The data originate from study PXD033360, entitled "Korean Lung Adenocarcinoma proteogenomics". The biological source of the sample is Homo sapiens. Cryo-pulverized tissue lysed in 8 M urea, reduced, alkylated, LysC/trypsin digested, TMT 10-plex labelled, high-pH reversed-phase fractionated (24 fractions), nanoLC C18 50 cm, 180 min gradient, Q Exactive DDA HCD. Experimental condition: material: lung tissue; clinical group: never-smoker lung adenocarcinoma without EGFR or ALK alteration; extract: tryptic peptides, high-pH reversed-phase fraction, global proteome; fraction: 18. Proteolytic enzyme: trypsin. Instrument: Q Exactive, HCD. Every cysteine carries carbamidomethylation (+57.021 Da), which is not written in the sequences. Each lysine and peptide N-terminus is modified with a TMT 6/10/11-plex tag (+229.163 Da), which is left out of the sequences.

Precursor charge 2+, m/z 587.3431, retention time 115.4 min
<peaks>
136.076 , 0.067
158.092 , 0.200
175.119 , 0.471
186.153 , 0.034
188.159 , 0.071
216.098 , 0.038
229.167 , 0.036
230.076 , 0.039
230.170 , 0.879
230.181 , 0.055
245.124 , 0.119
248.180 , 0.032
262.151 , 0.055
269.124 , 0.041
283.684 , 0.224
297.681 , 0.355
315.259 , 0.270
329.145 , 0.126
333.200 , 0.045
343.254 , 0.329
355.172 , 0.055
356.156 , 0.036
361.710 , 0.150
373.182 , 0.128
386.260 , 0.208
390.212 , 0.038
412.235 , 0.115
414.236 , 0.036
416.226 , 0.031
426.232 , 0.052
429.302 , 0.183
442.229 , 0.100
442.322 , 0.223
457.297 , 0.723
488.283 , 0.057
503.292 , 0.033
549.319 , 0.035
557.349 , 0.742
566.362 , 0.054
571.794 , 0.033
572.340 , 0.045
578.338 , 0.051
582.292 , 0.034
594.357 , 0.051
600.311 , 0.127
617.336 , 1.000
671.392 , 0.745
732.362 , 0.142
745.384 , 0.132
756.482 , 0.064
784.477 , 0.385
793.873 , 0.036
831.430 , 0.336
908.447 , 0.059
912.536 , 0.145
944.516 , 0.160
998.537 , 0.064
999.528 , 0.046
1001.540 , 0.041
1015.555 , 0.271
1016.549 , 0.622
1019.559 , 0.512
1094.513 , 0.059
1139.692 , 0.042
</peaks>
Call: IVDNLQSR
ID confidence: secure
Formula: C47[13C]4H89N14[15N]O16
Monoisotopic mass: 1172.6716 Da
Error: +0.0 ppm
Bonds covered: 7 of 7
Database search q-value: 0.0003
Taxon: Homo sapiens
Measured neutral mass: 1172.672 Da
Order taken from the database: none
Ions assigned:
158.092 y_1-NH3+
175.119 y_1+
216.098 internal QS
230.076 internal DN
230.170 cleaved tag
245.124 y_2-NH3+
262.151 y_2+
315.259 a_1+
329.145 internal VDN
343.254 b_1+
373.182 y_3-NH3+
390.212 y_3+
442.229 internal VDNL
442.322 b_2+
503.292 y_4+
557.349 b_3+
578.338 precursor-H2O++
600.311 y_5-NH3+
617.336 y_5+
671.392 b_4+
732.362 y_6+
756.482 a_5+
784.477 b_5+
831.430 y_7+
912.536 b_6+